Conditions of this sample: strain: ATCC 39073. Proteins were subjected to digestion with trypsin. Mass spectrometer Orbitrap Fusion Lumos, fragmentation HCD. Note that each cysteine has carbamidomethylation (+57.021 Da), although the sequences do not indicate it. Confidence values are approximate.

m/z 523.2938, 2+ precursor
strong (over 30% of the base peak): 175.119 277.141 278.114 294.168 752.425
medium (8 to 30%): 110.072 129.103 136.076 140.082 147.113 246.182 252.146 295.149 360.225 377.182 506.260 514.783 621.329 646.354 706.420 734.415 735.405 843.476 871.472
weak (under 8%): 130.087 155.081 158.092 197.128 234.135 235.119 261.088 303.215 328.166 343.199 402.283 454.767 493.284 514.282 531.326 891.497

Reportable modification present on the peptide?
No modification to report.

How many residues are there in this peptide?
Peptide length = 8 residues.

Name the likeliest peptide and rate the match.
HRPVMIHR
Certainty: 0.99

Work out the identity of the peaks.
* 110.07 = imm(H)
* 158.09 = y(1)-NH3
* 175.12 = y(1)
* 197.13 = internal PV
* 277.14 = b(2)-NH3
* 294.17 = b(2)
* 295.15 = y(2)-NH3
* 454.77 = y(7)^2
* 514.78 = precursor-NH3^2
* 621.33 = b(5)
* 706.42 = a(6)
* 734.42 = b(6)
* 735.41 = y(6)-NH3
* 752.43 = y(6)
* 843.48 = a(7)
* 871.47 = b(7)
* 891.50 = y(7)-NH3

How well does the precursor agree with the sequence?
Calculated m/z: 523.2954; error: -3.1 ppm.

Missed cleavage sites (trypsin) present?
No.

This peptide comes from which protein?
Threonine--tRNA ligase (thrS, Q2RHM9), residues 502 to 509 (shared; other genes: 1).